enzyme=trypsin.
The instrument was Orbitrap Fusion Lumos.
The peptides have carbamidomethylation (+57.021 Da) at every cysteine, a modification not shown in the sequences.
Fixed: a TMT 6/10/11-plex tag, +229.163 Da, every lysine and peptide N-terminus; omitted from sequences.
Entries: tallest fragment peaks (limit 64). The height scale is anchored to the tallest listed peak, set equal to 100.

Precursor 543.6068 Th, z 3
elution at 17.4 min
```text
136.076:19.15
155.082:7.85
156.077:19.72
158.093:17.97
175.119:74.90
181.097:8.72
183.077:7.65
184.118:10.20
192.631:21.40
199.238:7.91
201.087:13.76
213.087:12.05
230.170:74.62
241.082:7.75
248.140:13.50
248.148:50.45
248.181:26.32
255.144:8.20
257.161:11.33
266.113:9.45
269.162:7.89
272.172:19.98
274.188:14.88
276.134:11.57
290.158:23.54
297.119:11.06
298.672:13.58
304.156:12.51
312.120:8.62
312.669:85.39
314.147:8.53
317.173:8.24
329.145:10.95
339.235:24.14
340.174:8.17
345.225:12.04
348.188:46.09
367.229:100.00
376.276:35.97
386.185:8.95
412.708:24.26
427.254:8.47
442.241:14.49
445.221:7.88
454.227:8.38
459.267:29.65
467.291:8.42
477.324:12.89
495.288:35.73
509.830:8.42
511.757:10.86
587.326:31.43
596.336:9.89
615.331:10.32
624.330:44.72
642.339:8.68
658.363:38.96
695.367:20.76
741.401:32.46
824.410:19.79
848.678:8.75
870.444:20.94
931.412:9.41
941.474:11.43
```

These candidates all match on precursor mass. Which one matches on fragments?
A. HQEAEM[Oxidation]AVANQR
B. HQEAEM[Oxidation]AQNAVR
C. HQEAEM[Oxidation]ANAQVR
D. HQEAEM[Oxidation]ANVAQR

Option B, HQEAEM[Oxidation]AQNAVR.

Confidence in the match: high, 99%
Peak assignments:
158.093  y1-NH3+
175.119  y1+
183.077  int. EA-H2O
184.118  b1++
201.087  int. EA
230.170  intact tag
248.148  b2++
257.161  y2-NH3+
274.188  y2+
304.156  b3-NH3++
312.669  b3++
314.147  int. AQN
329.145  int. QEA
339.235  a1+
345.225  y3+
348.188  b4++
367.229  b1+
412.708  b5++
442.241  y4-NH3+
459.267  y4+
467.291  a2+
495.288  b2+
587.326  y5+
596.336  a3+
624.330  b3+
658.363  y6+
695.367  b4+
741.401  y7-CH4SO+
824.410  b5+
870.444  y8-CH4SO+
941.474  y9-CH4SO+